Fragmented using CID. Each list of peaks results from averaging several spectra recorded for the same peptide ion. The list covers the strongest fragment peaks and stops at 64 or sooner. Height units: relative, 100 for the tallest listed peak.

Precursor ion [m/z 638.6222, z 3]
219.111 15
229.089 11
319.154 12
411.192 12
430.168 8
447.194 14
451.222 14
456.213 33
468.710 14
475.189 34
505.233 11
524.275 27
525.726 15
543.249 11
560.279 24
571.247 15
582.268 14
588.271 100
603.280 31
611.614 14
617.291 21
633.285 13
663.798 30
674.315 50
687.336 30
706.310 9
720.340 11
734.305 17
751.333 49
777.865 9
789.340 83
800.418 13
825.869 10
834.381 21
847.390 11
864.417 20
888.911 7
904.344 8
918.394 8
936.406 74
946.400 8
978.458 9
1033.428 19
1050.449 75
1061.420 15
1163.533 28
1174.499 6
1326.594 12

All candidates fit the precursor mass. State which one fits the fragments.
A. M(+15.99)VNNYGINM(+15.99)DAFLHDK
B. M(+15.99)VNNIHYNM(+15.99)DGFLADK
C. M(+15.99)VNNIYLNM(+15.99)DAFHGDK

The answer is C. Counting the matched b and y ions gives 3 for A, 6 for B and 20 for C.

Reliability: very strong, 99%
Peak annotations:
y3: 319.154
y4: 456.213
y5: 603.280
y6: 674.315
y7: 789.340
y8: 936.406
y8++: 468.710
y9: 1050.449
y9++: 525.726
y10: 1163.533
y10++: 582.268
y11: 1326.594
y11++: 663.798
y12++: 720.340
y14++: 834.381
b4: 475.189
b5: 588.271
b6: 751.333
b7: 864.417
b8: 978.458
y8-H2O: 918.394
y9-NH3: 1033.428
y14-NH3++: 825.869
b4-CH4SO: 411.192
b5-CH4SO: 524.275
b5-NH3: 571.247
b6-CH4SO: 687.336
b6-NH3: 734.305
b7-CH4SO: 800.418
b7-NH3: 847.390
a2: 219.111
a4: 447.194
a5: 560.279
prec-CH4SO+++: 617.291
internal NN: 229.089
internal NNIY: 505.233